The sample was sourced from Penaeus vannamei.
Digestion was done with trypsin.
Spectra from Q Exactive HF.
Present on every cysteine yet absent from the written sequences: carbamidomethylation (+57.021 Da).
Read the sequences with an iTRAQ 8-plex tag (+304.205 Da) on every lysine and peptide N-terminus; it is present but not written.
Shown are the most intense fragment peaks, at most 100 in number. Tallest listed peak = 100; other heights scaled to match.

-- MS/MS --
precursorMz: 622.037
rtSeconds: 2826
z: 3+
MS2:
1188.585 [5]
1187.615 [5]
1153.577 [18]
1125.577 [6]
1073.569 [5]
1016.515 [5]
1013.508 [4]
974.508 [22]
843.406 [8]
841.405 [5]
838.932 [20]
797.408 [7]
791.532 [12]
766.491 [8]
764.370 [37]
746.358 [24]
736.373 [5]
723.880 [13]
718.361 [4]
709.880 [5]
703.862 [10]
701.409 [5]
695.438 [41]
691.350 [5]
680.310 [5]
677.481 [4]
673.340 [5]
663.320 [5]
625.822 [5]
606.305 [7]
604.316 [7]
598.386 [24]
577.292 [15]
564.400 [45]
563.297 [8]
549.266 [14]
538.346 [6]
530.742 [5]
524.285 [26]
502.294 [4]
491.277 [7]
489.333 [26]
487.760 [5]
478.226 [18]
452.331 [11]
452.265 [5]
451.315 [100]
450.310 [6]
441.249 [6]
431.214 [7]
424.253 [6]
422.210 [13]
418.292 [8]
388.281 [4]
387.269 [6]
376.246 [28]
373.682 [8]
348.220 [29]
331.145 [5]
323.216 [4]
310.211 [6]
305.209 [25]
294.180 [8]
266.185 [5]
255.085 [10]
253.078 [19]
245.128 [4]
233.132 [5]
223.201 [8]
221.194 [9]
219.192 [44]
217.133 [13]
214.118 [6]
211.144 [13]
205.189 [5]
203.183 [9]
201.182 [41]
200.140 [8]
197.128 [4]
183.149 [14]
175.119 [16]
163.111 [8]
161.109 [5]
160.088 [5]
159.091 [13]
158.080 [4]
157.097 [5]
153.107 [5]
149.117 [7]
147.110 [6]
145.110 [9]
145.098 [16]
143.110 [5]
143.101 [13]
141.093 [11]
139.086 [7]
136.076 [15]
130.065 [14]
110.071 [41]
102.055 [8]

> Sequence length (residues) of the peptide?
Peptide length = 12 residues.

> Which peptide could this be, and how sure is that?
ADDGTPLVNLIK
Confidence in the match: 0.99
Alternatives: none close

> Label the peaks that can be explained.
451.315 -> y1, 564.400 -> y2, 677.481 -> y3, 791.532 -> y4, 376.246 -> b1, 491.277 -> b2, 606.305 -> b3, 663.320 -> b4, 764.370 -> b5, 974.508 -> b7, 1073.569 -> b8, 1187.615 -> b9, 746.358 -> b5-H2O, 843.406 -> b6-H2O, 736.373 -> a5, 310.211 -> PLV internal, 424.253 -> PLVN internal, 305.209 -> cleaved tag

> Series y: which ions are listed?
y1, y2, y3 and y4.

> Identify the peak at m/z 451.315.
The ion y1 accounts for m/z 451.315: the last residue (K), charge 1+.

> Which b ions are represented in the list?
b1, b2, b3, b4, b5, b7, b8 and b9.

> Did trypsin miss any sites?
No.